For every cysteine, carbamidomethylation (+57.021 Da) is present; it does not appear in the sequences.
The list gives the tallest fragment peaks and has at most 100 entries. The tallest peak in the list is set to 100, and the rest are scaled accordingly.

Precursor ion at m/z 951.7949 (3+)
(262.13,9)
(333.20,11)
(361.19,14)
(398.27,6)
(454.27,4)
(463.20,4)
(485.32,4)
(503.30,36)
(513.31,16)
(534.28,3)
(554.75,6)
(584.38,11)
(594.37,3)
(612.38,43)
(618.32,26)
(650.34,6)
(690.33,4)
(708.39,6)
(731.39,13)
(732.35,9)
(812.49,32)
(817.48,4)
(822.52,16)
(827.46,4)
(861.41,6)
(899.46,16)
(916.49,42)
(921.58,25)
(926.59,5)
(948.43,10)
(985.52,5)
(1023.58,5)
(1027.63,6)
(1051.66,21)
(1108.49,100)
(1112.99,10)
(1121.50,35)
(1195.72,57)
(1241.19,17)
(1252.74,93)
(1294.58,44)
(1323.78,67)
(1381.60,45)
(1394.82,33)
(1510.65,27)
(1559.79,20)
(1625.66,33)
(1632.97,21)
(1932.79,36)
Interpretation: VDKGLVPLVGSYDESW[Dioxidation]CQGLDGLASR
ID confidence: weak
Alternatives: nothing close
Precursor neutral mass: 2852.363 Da
Peak assignments:
398.27 → internal-KGLV
503.30 → y5
513.31 → b5
584.38 → a6
594.37 → b6-18
612.38 → b6
618.32 → y6
822.52 → b8
899.46 → y9-17
916.49 → y9
921.58 → b9
1112.99 → y20-17^2+
1121.50 → y20^2+
1294.58 → y11
1381.60 → y12
1510.65 → y13
1559.79 → b15
1625.66 → y14
1932.79 → y17

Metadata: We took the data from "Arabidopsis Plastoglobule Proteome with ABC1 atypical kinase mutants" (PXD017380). The sample originates from Arabidopsis thaliana. Sample details: strain: Col-0; time: 2.5 weeks growth; medium: soil, 16 hour photoperiod. Digest: trypsin. Mass spectrometer: Q Exactive.